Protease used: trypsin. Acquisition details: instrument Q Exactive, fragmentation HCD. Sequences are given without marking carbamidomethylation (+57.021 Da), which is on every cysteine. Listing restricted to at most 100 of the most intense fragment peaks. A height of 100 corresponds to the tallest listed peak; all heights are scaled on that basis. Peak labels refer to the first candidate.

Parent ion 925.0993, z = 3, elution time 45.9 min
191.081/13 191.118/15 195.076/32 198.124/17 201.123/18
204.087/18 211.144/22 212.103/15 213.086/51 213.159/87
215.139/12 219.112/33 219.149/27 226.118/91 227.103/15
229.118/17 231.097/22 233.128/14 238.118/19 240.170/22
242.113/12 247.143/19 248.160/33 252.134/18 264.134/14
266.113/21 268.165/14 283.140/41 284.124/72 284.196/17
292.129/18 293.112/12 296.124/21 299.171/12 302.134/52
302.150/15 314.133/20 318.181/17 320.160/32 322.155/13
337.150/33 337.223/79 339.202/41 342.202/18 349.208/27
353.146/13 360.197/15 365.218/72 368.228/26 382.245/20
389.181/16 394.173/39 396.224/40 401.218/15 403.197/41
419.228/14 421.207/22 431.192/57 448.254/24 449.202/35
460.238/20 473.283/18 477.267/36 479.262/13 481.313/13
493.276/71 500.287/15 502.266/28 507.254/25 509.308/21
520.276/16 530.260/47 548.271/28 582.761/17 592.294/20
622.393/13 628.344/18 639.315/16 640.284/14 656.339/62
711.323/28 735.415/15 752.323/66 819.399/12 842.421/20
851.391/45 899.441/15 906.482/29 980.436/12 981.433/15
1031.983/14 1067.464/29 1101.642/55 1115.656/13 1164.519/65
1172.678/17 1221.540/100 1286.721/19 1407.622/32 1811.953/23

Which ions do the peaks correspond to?
- y(2) +TK, 248.160
- y(3) +T, 349.208
- y(4) +Q, 477.267
- y(5) +D, 592.294
- y(6) +C, 752.323
- y(7) +V, 851.391
- y(8) +E, 980.436
- y(9) +S, 1067.464
- y(10) +P, 1164.519
- y(10)^2+, 582.761
- y(11) +G, 1221.540
- y(12) +W, 1407.622
- y(18)^2+, 1031.983
- b(2) +ET, 231.097
- b(3) +A, 302.134
- b(4) +F, 449.202
- b(5) +V, 548.271
- y(4)-17, 460.238
- b(2)-18, 213.086
- b(3)-18, 284.124
- b(4)-18, 431.192
- b(5)-18, 530.260
- a(4), 421.207
- a(5), 520.276
- GPS internal, 242.113
- PGP internal, 252.134
- GPI internal, 268.165
- PSE-18 internal, 296.124
- TAF-18 internal, 302.150
- PSE internal, 314.133
- AFV internal, 318.181
- TAF internal, 320.160
- PIQ internal, 339.202
- PGPI internal, 365.218
- GPIQ internal, 396.224
- TAFV internal, 419.228
- PGPIQ internal, 493.276
- PIQY internal, 502.266
- PGPIQY internal, 656.339
- y(8) 13C, 981.433

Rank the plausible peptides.
  ETAFVYPGPIQYWGPSEVCDQTTK: almost certain